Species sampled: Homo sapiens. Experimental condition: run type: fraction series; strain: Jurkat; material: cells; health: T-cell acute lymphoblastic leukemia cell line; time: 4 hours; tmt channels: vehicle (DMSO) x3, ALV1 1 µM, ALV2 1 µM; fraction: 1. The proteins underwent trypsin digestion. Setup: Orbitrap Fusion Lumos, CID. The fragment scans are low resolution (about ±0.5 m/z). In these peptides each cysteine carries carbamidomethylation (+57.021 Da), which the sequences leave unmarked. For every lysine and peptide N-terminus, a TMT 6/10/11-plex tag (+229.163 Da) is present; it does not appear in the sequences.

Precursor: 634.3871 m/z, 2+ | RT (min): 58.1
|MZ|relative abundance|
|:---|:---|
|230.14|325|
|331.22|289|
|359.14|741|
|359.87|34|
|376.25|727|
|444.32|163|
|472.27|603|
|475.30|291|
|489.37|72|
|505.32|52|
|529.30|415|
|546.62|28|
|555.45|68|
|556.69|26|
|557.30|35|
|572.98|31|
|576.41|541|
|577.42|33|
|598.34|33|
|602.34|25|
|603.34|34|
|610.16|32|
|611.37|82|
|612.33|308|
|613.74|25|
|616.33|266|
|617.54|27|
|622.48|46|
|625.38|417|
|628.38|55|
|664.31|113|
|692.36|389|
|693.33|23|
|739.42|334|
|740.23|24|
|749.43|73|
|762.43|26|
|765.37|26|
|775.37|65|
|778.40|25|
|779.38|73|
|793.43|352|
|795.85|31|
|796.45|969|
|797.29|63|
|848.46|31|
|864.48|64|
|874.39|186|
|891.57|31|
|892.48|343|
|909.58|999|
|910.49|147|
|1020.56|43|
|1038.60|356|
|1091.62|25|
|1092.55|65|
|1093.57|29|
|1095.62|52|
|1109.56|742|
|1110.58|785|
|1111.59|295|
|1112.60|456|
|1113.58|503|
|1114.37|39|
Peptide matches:
  ELGYTVK	secure
Formula: C53[13C]8H100N10[15N]2O16 | Mass error: +0.6 ppm | Intensity explained: 62% | Bond coverage: 6 of 6 | Protein: Alpha-2-macroglobulin receptor-associated protein (LRPAP1, P30533) | Location: 333-339 | Observed mass: 1266.760 Da | Stretches of unproven order: none
Assigned peaks: 331.22 [a1], 359.14 [b1], 376.25 [y1], 444.32 [a2], 472.27 [b2], 475.30 [y2], 529.30 [b3], 576.41 [y3], 577.42 [y3 M+1], 625.38 [precursor-H2O²⁺], 664.31 [a4], 692.36 [b4], 693.33 [b4 M+1], 739.42 [y4], 740.23 [y4 M+1], 765.37 [a5], 775.37 [b5-H2O], 778.40 [y5-H2O], 779.38 [y5-NH3], 793.43 [b5], 796.45 [y5], 797.29 [y5 M+1], 864.48 [a6], 874.39 [b6-H2O], 891.57 [y6-H2O], 892.48 [b6], 909.58 [y6], 910.49 [y6 M+1]